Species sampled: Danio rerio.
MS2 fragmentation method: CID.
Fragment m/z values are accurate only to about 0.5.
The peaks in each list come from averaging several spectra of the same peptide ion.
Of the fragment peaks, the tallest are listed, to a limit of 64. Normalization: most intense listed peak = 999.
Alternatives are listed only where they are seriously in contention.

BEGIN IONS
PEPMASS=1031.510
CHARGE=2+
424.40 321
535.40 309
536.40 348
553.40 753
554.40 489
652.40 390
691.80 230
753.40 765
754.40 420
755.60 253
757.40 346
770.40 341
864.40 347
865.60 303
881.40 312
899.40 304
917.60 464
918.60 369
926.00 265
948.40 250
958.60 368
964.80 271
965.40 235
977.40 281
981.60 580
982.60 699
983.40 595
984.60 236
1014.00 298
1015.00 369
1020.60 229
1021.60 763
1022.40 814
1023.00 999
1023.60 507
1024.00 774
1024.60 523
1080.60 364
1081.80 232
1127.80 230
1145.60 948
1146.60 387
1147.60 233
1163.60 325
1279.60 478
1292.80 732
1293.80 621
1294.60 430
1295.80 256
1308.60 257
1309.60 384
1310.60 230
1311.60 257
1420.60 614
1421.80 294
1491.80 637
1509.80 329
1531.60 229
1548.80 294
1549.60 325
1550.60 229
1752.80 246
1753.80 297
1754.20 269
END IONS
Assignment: IVSDVQQFYTQTVENYK
Posterior probability: 99%
Chemical formula: C93H140N22O31
Calculated mass: 2061.0055 Da
Cleavages seen: 11 of 16
Identified fragments:
ion	m/z
precursor-18^2	1023.00
y(9)	1145.60
y(6)	753.40
y(4)	553.40
y(10)	1292.80
y(8)	982.60
b(13)-18	1491.80
y(10) M+1	1293.80
y(11)	1420.60
b(8)	917.60
y(6) M+1	754.40
y(5)	652.40
y(9) M+1	1146.60
b(11)	1309.60
b(9)	1080.60
b(7)	770.40
b(13)	1509.80
b(10)-18	1163.60
y(3)	424.40
y(7)	881.40
b(15) M+1	1753.80
y(12)	1548.80
b(15)	1752.80
y(8)-17	965.40
b(11) M+1	1310.60